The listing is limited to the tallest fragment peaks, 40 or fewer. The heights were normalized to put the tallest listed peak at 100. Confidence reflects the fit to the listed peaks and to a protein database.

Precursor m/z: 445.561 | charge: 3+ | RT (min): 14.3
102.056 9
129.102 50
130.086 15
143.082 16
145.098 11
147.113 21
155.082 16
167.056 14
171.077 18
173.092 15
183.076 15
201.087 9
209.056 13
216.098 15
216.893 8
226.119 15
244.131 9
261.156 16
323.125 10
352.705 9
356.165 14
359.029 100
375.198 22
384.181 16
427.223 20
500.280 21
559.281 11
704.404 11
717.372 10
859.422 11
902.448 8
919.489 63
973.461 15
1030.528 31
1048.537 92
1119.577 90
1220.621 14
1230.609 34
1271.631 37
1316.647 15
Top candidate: NTAESQRTSVNK (high)
Formula: C52H91N19O22
Theoretical neutral mass: 1333.6586 Da
Bonds covered: 7 of 11
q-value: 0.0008
Taxon: Homo sapiens
Neutral mass: 1333.661 Da
Order taken from the database: S5-Q6, R7-V10
Annotation:
102.056 9 immonium E
129.102 50 y(1)-18
130.086 15 y(1)-17
143.082 16 unassigned
145.098 11 internal TA-28
147.113 21 y(1)
155.082 16 internal TA-18
167.056 14 unassigned
171.077 18 unassigned
173.092 15 internal TA
183.076 15 internal AE-18
201.087 9 internal AE
209.056 13 unassigned
216.098 15 b(2)
216.893 8 unassigned
226.119 15 unassigned
244.131 9 y(2)-17
261.156 16 y(2)
323.125 10 unassigned
352.705 9 y(6)^2
356.165 14 unassigned
359.029 100 unassigned
375.198 22 unassigned
384.181 16 unassigned
427.223 20 unassigned
500.280 21 unassigned
559.281 11 unassigned
704.404 11 y(6)
717.372 10 unassigned
859.422 11 unassigned
902.448 8 unassigned
919.489 63 y(8)
973.461 15 unassigned
1030.528 31 y(9)-18
1048.537 92 y(9)
1119.577 90 y(10)
1220.621 14 y(11)
1230.609 34 unassigned
1271.631 37 unassigned
1316.647 15 unassigned

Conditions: Origin (species): Homo sapiens. The sample: extract: MHC class I immunoprecipitated peptides. The peptides went into the measurement without being digested by a protease. Spectra from orbitrap.